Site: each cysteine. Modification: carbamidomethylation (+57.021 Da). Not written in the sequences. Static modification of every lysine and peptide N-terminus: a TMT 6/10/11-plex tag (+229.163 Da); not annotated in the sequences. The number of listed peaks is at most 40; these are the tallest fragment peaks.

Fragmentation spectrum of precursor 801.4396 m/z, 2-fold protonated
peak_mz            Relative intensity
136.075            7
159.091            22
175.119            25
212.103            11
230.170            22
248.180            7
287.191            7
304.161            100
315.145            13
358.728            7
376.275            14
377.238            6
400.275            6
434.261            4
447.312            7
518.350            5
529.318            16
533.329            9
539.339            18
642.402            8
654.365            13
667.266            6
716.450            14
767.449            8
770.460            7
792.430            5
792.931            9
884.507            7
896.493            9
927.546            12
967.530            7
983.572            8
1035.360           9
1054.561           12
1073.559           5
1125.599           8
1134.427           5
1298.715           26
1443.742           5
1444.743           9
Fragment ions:
  175.119 y1+
  230.170 intact tag
  287.191 b1+
  304.161 y2+
  400.275 b2+
  529.318 b3+
  642.402 b4+
  770.460 b5+
  792.430 precursor-H2O++
  792.931 precursor-NH3++
  884.507 b6+
  983.572 b7+
  1073.559 y9+
  1298.715 b10+
Candidates:
- GLEIQNVSLDER, secure, 99%
PTMs: only the fixed ones; Mass error: +1.4 ppm; Intensity explained: 51%; Protein match: Glycine betaine/L-proline ABC transporter ATP-binding protein (DQK91_00750, A0A6P1ZPP9); Location: 129-140; Protein's organism: Oceanidesulfovibrio marinus; Measured neutral mass: 1600.865 Da; Order taken from the database: S8-D10

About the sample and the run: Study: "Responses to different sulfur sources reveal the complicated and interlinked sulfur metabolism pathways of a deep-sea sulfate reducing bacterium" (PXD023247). This one is from Oceanidesulfovibrio marinus. Conditions of this sample: run type: fraction series; strain: CS1; material: cells. Enzymatic digestion was performed using trypsin. Acquisition: HCD on Q Exactive Plus.